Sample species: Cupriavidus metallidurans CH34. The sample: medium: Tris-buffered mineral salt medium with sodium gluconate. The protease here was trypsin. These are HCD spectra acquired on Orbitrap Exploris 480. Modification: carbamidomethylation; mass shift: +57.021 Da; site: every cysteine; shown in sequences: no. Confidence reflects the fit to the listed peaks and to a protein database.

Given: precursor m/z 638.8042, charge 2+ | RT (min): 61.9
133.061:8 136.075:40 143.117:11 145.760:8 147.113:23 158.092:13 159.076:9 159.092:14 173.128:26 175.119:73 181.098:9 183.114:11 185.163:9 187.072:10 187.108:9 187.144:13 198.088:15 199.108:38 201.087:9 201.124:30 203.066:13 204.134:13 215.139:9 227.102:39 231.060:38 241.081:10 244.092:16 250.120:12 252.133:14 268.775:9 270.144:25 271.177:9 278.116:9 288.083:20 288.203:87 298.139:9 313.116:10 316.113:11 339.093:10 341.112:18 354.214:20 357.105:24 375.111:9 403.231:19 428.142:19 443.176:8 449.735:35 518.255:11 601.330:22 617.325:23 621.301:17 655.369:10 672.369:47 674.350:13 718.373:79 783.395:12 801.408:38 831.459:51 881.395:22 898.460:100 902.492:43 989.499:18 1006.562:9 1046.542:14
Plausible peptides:
1) DDGSAITVDDLR | firm
Mods: none
Monoisotopic mass: 1275.5943 Da
Precursor error: -0.3 ppm
Intensity explained: 38%
Protein: Transcriptional regulator, HxlR-type (Rmet_3217, Q1LID7)
Position in protein: 131-142
Stretches of unproven order: none
Peak labels: 175.119 is y1, 288.203 is y2, 403.231 is y3, 518.255 is y4, 617.325 is y5, 718.373 is y6, 831.459 is y7, 902.492 is y8, 1046.542 is y10, 231.060 is b2, 288.083 is b3, 375.111 is b4, 158.092 is y1-NH3, 271.177 is y2-NH3, 357.105 is b4-H2O, 428.142 is b5-H2O, 203.066 is a2